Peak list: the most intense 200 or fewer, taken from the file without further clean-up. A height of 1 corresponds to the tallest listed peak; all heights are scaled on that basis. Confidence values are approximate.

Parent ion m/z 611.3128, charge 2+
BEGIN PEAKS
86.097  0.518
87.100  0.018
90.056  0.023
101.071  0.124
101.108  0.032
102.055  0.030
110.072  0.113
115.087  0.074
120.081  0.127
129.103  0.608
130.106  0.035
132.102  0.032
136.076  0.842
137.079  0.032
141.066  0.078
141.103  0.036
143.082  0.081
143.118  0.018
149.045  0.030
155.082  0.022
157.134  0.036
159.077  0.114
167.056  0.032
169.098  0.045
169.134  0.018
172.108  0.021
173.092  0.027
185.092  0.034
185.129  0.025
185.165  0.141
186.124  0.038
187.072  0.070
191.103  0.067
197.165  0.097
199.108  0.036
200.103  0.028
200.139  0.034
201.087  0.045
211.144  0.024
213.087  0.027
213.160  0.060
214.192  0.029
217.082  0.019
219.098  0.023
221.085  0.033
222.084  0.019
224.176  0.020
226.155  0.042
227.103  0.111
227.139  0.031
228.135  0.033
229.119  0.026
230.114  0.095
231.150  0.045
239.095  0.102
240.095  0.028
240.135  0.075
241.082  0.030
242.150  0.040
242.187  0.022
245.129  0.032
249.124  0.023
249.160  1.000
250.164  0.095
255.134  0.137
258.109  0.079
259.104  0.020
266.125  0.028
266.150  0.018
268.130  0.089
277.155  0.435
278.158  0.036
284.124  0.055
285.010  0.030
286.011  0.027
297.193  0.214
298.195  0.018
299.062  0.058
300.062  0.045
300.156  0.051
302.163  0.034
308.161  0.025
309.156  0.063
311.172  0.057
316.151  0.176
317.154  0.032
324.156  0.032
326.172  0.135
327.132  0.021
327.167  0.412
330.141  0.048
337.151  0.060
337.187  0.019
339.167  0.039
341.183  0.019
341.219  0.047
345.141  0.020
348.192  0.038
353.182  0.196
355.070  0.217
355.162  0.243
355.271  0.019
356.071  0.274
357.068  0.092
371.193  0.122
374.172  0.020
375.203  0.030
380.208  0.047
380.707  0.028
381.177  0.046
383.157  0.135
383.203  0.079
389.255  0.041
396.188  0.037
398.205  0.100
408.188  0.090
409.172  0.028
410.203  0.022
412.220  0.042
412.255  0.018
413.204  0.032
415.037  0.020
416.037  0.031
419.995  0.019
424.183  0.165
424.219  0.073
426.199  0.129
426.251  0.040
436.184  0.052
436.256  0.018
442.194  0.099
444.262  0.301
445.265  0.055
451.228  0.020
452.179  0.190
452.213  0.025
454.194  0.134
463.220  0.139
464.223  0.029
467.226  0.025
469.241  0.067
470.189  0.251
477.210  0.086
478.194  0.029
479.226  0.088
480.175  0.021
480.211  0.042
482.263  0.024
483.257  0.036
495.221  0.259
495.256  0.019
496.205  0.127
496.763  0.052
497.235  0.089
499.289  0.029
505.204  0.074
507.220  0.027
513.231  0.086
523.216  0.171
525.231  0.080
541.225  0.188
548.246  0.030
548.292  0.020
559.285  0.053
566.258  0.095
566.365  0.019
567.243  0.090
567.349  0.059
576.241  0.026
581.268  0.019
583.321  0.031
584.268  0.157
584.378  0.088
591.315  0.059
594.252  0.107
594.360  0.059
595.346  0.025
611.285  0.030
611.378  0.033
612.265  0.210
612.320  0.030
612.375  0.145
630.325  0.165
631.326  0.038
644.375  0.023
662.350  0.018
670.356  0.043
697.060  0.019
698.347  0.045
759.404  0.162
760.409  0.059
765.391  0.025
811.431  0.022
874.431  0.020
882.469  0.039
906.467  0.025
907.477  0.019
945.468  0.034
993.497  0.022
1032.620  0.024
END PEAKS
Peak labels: 371.193 = y4, 187.072 = b2, 284.124 = b3, 355.162 = b4, 426.199 = b5, 497.235 = b6, 584.268 = b7, 169.098 = y2-H2O, 266.150 = y3-H2O, 353.182 = y4-H2O, 410.203 = y5-H2O, 337.151 = b4-H2O, 408.188 = b5-H2O, 479.226 = b6-H2O, 566.258 = b7-H2O, 159.077 = a2, 327.167 = a4, 398.205 = a5, 469.241 = a6, 86.097 = imm(L/I), 87.100 = imm(L/I) isotope
Suggested sequence: DAPAAASLPGSPAP
Confidence in the match: high
Formula: C53H84N14O19 | Error: +6.0 ppm | Explained intensity: 17% | Residues the ladder does not order: D1-A2, L8-G10, S11-P14
Probably co-isolated: YLADPAKFPEA (2+), giving 90.056 = y1, 219.098 = y2, 277.155 = b2, 316.151 = y3, 348.192 = b3, 463.220 = b4, 591.315 = y5, 662.350 = y6, 759.404 = b7, 874.431 = y8, 906.467 = b8, 945.468 = y9

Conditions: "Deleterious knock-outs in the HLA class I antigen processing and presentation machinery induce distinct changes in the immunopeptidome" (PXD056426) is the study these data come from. The sample comes from Homo sapiens. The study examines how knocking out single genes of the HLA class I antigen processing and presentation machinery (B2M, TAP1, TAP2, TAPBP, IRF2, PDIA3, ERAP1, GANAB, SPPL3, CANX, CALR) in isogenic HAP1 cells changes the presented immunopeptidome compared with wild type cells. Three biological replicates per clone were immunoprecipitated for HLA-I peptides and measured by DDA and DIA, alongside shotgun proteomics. Conditions of this sample: strain: HAP1; material: cultured cells; extract: HLA class I immunopeptides (W6/32 immunoprecipitation). Note that the peptides were measured with no protease digestion. MS instrument: Q Exactive HF | fragmentation: HCD.